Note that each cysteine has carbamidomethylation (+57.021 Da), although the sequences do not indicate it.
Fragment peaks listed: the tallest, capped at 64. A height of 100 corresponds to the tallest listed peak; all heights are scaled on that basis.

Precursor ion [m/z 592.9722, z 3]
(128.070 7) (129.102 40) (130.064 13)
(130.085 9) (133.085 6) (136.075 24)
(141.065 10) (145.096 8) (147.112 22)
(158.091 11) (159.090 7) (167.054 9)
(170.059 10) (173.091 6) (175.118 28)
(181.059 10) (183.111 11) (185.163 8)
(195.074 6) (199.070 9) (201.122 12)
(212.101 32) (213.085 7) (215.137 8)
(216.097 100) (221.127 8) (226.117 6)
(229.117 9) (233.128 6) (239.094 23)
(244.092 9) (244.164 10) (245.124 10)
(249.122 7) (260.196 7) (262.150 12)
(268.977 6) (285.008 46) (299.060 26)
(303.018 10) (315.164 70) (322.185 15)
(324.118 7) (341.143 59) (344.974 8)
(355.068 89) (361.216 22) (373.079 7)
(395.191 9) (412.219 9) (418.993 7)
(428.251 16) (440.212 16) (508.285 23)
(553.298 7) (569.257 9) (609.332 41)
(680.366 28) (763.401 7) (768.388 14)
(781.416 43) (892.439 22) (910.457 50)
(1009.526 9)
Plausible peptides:
- SQVLPNEVETATFVSR - confident, 99%
Modifications: none | Backbone bonds with an ion: 12 of 15 | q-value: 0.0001 | Taxon: Nitrospira moscoviensis | Neutral mass: 1775.895 Da
Ions assigned: int TA-CO = 145.096, y(1)-NH3 = 158.091, int TA = 173.091, y(1) = 175.118, b(2)-NH3 = 199.070, int EV-CO = 201.122, int PN = 212.101, b(2) = 216.097, int TF-CO = 221.127, int EV = 229.117, int NE = 244.092, y(2)-NH3 = 245.124, int TF = 249.122, y(2) = 262.150, b(3) = 315.164, int PNE = 341.143, y(3) = 361.216, b(4) = 428.251, int PNEV = 440.212, y(4) = 508.285, int PNEVE = 569.257, y(5) = 609.332, y(6) = 680.366, y(7)-H2O = 763.401, b(7) = 768.388, y(7) = 781.416, y(8) = 910.457, y(9) = 1009.526

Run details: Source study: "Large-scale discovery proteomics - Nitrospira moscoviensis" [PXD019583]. Sampled organism(s): Nitrospira moscoviensis. Experimental condition: run type: fraction series; strain: M-1; genome: NZ_CP011801.1; material: cells; medium: NOB mineral salts medium with nitrite; setting: membrane bioreactor, steady state; extract: soluble protein fraction, high pH reversed-phase fractionated; fraction: high pH fraction 4. The peptides come from proteins digested with trypsin. Which instrument? Q Exactive.